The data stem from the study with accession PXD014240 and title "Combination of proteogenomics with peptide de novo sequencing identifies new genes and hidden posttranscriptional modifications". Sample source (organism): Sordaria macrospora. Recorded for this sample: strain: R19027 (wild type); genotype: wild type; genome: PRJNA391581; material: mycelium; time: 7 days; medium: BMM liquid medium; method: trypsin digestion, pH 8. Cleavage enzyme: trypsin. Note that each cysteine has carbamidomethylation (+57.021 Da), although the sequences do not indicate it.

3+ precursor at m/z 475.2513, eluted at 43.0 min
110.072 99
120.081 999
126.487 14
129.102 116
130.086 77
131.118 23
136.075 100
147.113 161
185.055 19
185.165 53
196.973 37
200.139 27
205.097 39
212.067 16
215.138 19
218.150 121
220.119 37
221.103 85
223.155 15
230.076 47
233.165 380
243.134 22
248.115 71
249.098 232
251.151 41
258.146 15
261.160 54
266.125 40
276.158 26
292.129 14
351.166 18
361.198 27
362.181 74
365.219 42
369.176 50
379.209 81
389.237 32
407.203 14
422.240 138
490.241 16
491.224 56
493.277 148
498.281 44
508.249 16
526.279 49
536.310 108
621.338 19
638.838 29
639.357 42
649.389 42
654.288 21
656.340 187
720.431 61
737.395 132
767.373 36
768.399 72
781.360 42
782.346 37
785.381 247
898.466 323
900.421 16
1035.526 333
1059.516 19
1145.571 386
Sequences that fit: {"FIQHLEYAGFAK": "99%"}
Mods: none
Molecular formula: C69H98N16O17
Calculated monoisotopic mass: 1422.7296 Da
Backbone bonds with an ion: 11 of 11
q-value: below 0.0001
Protein: Acyltransferase MbtK/IucB-like conserved domain-containing protein (SMACR_03581, A0A8S9A7N2)
Location: 473-484
Order not shown by the fragments: none
What each peak is:
y1: 147.113
y2: 218.150
y3: 365.219
y4: 422.240
y5: 493.277
y6: 656.340
y7: 785.381
y8: 898.466
y9: 1035.526
y11++: 638.838
b2: 261.160
b4: 526.279
b5: 639.357
b6: 768.399
b9: 1059.516
y1-H2O: 129.102
y1-NH3: 130.086
y2-H2O: 200.139
y7-H2O: 767.373
y10-H2O: 1145.571
a2: 233.165
a4: 498.281
int(GF): 205.097
int(LE-CO): 215.138
int(HL-CO): 223.155
int(LE): 243.134
int(HL): 251.151
int(QH): 266.125
int(YAG): 292.129
int(IQH): 379.209
int(QHLE): 508.249
immonium H: 110.072
immonium F: 120.081
immonium Y: 136.075